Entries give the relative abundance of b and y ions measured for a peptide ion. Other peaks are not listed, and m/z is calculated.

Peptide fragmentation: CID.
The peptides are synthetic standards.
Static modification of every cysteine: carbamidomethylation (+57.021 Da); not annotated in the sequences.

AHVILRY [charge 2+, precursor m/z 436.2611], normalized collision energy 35
182.081	11	y1
209.103	67	b2
308.172	42	b3
332.213	3	y5++
338.182	5	y2
345.724	29	b6++
400.742	29	y6++
421.256	10	b4
451.266	9	y3
534.340	2	b5
564.350	57	y4
663.419	100	y5
690.441	10	b6

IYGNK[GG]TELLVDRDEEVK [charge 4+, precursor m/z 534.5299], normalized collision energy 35
246.181	6	y2
277.155	7	b2
345.682	2	b5++
368.196	1	y9+++
388.201	4	y6++
396.206	1	b6++
405.891	3	y10+++
445.714	4	y7++
448.905	1	y11+++
460.727	7	b7++
482.588	2	y12+++
495.249	25	y8++
504.266	2	y4
506.275	6	b12+++
517.269	7	b8++
551.791	27	y9++
563.300	2	y13+++
573.811	2	b9++
601.315	4	y14+++
608.333	27	y10++
620.322	100	y15+++
623.346	1	b10++
630.646	3	b15+++
663.669	2	b16+++
672.854	26	y11++
674.676	60	y16+++
690.357	2	b5
723.378	12	y12++
880.944	1	b14++
920.447	2	b7

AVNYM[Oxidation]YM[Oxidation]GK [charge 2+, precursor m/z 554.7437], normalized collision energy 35
171.113	7	b2
204.134	5	y2
285.156	9	b3
351.170	4	y3
412.669	1	y6++
448.219	4	b4
469.691	100	y7++
514.233	17	y4
519.225	5	y8++
595.254	7	b5
661.268	20	y5
758.318	2	b6
824.332	27	y6
905.353	9	b7
938.375	62	y7
962.375	2	b8

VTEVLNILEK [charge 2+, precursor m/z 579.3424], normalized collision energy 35
201.123	18	b2
276.155	19	y2
330.166	15	b3
365.229	1	y6++
389.239	17	y3
429.234	24	b4
479.284	7	y8++
502.324	12	y4
529.808	20	y9++
542.318	25	b5
616.366	64	y5
656.361	5	b6
729.451	83	y6
769.445	9	b7
828.519	51	y7
882.529	21	b8
957.562	100	y8
1011.572	13	b9
1058.609	10	y9

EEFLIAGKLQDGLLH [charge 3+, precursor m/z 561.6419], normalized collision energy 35
439.266	2	y4
462.269	2	y8++
490.780	22	y9++
501.287	15	b9++
519.245	2	b4
526.298	100	y10++
554.293	1	y5
582.840	25	y11++
632.329	2	b5
639.382	8	y12++
682.352	1	y6
703.366	2	b6
712.917	11	y13++